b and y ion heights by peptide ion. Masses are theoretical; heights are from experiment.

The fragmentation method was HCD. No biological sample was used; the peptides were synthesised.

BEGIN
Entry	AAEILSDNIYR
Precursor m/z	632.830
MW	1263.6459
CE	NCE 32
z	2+
143.081,51 [b2]
175.119,9 [y1]
272.124,78 [b3]
338.182,8 [y2]
385.208,22 [b4]
440.730,2 [y7++]
451.266,3 [y3]
498.292,2 [b5]
565.309,26 [y4]
680.336,18 [y5]
767.368,100 [y6]
880.452,99 [y7]
993.536,29 [y8]
1122.579,10 [y9]
END

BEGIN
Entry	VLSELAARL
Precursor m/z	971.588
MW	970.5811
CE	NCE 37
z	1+
213.160,100 [b2]
288.203,26 [y2]
300.192,61 [b3]
359.240,21 [y3]
429.234,73 [b4]
430.277,73 [y4]
542.318,32 [b5]
543.361,79 [y5]
613.356,17 [b6]
759.436,18 [y7]
840.494,43 [b8]
END

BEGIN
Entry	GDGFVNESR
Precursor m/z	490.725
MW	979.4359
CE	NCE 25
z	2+
173.056,11 [b2]
175.119,2 [y1]
230.077,12 [b3]
262.151,12 [y2]
302.656,5 [y5++]
376.190,5 [y6++]
377.146,11 [b4]
391.194,9 [y3]
404.701,6 [y7++]
476.214,4 [b5]
505.237,73 [y4]
604.305,100 [y5]
751.373,8 [y6]
808.395,21 [y7]
END

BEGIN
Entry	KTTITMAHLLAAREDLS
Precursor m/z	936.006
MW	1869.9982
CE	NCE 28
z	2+
444.282,17 [b4]
676.370,17 [b6]
690.342,33 [y6]
714.369,17 [y13++]
747.407,33 [b7]
761.379,67 [y7]
769.430,17 [b14++]
821.435,67 [y15++]
826.943,100 [b15++]
871.959,33 [y16++]
874.463,83 [y8]
883.485,67 [b16++]
884.466,50 [b8]
987.547,67 [y9]
997.550,33 [b9]
1110.634,17 [b10]
1124.606,100 [y10]
1195.643,67 [y11]
1326.683,33 [y12]
1427.731,50 [y13]
END

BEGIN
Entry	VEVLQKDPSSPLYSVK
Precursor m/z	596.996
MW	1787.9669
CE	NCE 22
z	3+
229.118,50 [b2]
328.187,16 [b3]
353.710,17 [y6++]
397.226,7 [y7++]
406.729,9 [b7++]
441.271,4 [b4]
455.256,3 [b8++]
489.269,14 [y9++]
496.277,1 [y4]
498.772,5 [b9++]
542.288,4 [b10++]
546.782,2 [y10++]
569.329,3 [b5]
609.361,2 [y5]
610.830,9 [y11++]
674.859,17 [y12++]
706.413,19 [y6]
731.401,42 [y13++]
780.935,100 [y14++]
793.445,10 [y7]
812.451,9 [b7]
845.457,15 [y15++]
880.477,3 [y8]
977.530,7 [y9]
996.536,2 [b9]
1083.568,4 [b10]
1092.557,2 [y10]
END

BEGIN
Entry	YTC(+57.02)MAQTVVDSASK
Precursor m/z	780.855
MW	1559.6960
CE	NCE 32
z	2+
147.113,14 [y1]
234.145,32 [y2]
265.118,22 [b2]
305.182,12 [y3]
392.214,50 [y4]
425.149,43 [b3]
507.241,49 [y5]
556.189,6 [b4]
606.309,57 [y6]
627.227,8 [b5]
648.800,4 [y12++]
699.324,2 [y13++]
705.378,36 [y7]
806.425,71 [y8]
934.484,43 [y9]
1005.521,100 [y10]
1136.562,57 [y11]
1296.592,32 [y12]
1397.640,4 [y13]
END

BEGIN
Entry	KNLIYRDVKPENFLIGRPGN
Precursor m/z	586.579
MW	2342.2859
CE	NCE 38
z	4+
133.061,8 [y1]
243.145,4 [b2]
287.135,19 [y3]
307.174,2 [y6++]
356.229,3 [b3]
443.236,2 [y4]
452.256,3 [b7++]
500.258,66 [y5]
501.790,7 [b8++]
519.279,5 [y14+++]
539.963,2 [b13+++]
565.838,6 [b9++]
607.320,2 [y11++]
613.342,100 [y6]
615.352,5 [b15+++]
663.362,3 [y17+++]
671.367,3 [y12++]
678.885,8 [b11++]
726.426,41 [y7]
735.907,4 [b12++]
809.441,2 [b13++]
856.466,4 [y15++]
873.494,12 [y8]
903.505,4 [b7]
987.537,5 [y9]
1002.573,13 [b8]
1116.580,2 [y10]
1130.668,6 [b9]
1213.632,2 [y11]
END

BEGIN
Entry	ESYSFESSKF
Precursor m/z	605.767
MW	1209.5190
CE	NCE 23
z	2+
166.086,53 [y1]
217.082,21 [b2]
294.181,18 [y2]
372.682,3 [y6++]
380.145,6 [b3]
381.213,20 [y3]
416.198,6 [y7++]
467.177,6 [b4]
468.245,74 [y4]
497.729,31 [y8++]
541.245,3 [y9++]
597.288,100 [y5]
614.246,4 [b5]
743.288,4 [b6]
744.356,73 [y6]
830.320,2 [b7]
831.388,85 [y7]
917.352,3 [b8]
994.452,44 [y8]
1045.447,8 [b9]
1081.484,8 [y9]
END

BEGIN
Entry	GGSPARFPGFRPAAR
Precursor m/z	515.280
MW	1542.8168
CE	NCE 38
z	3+
115.050,10 [b2]
175.119,54 [y1]
202.082,16 [b3]
207.627,13 [y4++]
246.156,4 [y2]
285.677,3 [y5++]
299.135,4 [b4]
317.193,7 [y3]
337.174,1 [b7++]
359.211,3 [y6++]
387.722,4 [y7++]
414.246,100 [y4]
436.248,33 [y8++]
509.783,40 [y9++]
526.273,13 [b6]
565.796,23 [b11++]
614.323,1 [b12++]
623.352,4 [y11++]
649.841,9 [b13++]
673.342,9 [b7]
685.360,13 [b14++]
715.394,7 [y13++]
774.437,3 [y7]
827.416,10 [b9]
871.490,3 [y8]
974.484,7 [b10]
END

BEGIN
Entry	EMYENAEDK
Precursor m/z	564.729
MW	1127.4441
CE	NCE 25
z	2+
147.113,9 [y1]
261.090,21 [b2]
262.140,18 [y2]
391.182,13 [y3]
424.154,2 [b3]
434.688,54 [y7++]
462.219,22 [y4]
500.208,7 [y8++]
576.262,67 [y5]
705.305,66 [y6]
867.319,2 [b7]
868.368,100 [y7]
999.409,3 [y8]
END